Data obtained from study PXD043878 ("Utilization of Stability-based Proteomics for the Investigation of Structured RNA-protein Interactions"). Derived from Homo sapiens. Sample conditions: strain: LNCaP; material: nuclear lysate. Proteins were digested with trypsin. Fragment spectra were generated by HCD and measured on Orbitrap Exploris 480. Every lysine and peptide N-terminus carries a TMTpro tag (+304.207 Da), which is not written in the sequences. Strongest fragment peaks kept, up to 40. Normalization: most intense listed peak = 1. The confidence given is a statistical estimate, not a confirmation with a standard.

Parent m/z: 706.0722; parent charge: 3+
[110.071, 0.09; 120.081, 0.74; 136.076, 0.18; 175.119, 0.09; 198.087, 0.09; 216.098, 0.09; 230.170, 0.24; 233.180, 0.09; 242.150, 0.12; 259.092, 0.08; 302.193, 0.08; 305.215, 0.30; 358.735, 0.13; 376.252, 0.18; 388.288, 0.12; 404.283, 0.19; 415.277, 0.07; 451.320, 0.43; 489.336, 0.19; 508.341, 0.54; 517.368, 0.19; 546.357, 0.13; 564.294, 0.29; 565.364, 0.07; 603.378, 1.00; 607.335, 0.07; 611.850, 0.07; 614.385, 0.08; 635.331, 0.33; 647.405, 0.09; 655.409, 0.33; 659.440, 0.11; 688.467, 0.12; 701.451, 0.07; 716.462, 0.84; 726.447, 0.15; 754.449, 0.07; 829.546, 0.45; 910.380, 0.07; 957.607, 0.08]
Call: ALNILQSTNMAFGK - 0.99
Mods: only the fixed ones; Chemical formula: C82[13C]14H160N20[15N]4O26S; Precursor error: -2.8 ppm; Protein match: Replication factor C subunit 5 (RFC5, P40937); Location: 216-229
Peak labels: 120.081 [immonium F], 198.087 [internal-QS-H2O], 216.098 [internal-QS], 242.150 [internal-LQ], 305.215 [intact tag], 376.252 [b1], 451.320 [y1], 489.336 [b2], 508.341 [y2], 603.378 [b3], 635.331 [y9-H2O(2+)], 655.409 [y3], 688.467 [a4], 716.462 [b4], 726.447 [y4], 829.546 [b5], 957.607 [b6]